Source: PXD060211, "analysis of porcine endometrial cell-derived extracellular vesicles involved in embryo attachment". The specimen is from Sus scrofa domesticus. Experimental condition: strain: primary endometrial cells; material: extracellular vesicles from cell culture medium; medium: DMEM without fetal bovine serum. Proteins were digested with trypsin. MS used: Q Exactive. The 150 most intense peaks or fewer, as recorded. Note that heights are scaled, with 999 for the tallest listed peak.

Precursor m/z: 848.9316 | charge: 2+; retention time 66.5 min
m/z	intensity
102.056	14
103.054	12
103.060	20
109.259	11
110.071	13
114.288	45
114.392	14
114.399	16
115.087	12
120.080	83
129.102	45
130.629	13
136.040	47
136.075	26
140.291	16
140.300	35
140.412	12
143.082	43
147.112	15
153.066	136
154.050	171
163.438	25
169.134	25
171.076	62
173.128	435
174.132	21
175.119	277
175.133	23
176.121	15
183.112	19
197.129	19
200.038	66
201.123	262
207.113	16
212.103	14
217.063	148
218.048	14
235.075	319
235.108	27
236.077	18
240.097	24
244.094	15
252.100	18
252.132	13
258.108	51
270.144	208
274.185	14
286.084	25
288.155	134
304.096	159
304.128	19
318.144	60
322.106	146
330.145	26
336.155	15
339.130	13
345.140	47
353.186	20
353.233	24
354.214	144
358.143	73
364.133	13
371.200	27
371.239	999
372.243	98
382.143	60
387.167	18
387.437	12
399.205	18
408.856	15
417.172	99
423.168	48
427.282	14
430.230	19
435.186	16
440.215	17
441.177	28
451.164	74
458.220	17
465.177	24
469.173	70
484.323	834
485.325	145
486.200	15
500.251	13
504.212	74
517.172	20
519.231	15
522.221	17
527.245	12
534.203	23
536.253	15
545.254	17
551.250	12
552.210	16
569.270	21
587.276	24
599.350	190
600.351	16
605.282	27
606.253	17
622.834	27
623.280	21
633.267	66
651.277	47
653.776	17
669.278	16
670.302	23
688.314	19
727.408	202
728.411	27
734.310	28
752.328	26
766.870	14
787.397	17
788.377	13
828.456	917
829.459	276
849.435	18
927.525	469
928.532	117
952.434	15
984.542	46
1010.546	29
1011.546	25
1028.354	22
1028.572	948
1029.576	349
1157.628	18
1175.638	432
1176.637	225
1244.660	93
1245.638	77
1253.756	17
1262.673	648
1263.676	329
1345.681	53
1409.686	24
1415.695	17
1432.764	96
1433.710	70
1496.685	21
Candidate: SLSM(ox)SFTVTQDIPVR
Posterior probability: 99%
Modifications: oxidation on M4
Formula: C73H121N19O25S
Monoisotopic mass: 1695.8502 Da
Mass error: -0.9 ppm
Share of listed intensity explained: 80%
Neutral mass: 1695.849 Da
Matched peaks:
120.080 → Imm-F
169.134 → PV-CO internal
173.128 → a2
174.132 → a2 13C
175.119 → y1
176.121 → y1 13C
183.112 → b2-H2O
197.129 → PV internal
201.123 → b2
207.113 → SF-CO internal
217.063 → SM(ox)-H2O internal
235.075 → SM(ox) internal
235.108 → SF internal
236.077 → SM(ox) internal 13C
244.094 → QD internal
270.144 → b3-H2O
274.185 → y2
288.155 → b3
304.096 → SM(ox)S-H2O internal
318.144 → SFT-H2O internal
322.106 → SM(ox)S internal
336.155 → SFT internal
345.140 → TQD internal
354.214 → y3-NH3
364.133 → M(ox)SF-H2O internal
371.239 → y3
372.243 → y3 13C
382.143 → M(ox)SF internal
430.230 → TVTQ internal
435.186 → b4
458.220 → b5-CH4SO
469.173 → SM(ox)SF internal
484.323 → y4
485.325 → y4 13C
504.212 → b5-H2O
522.221 → b5
599.350 → y5
600.351 → y5 13C
622.834 → y11-H2O^2
651.277 → b6-H2O
727.408 → y6
728.411 → y6 13C
752.328 → b7-H2O
828.456 → y7
829.459 → y7 13C
927.525 → y8
928.532 → y8 13C
952.434 → b9-H2O
1028.572 → y9
1029.576 → y9 13C
1157.628 → y10-H2O
1175.638 → y10
1176.637 → y10 13C
1244.660 → y11-H2O
1245.638 → y11-NH3
1262.673 → y11
1263.676 → y11 13C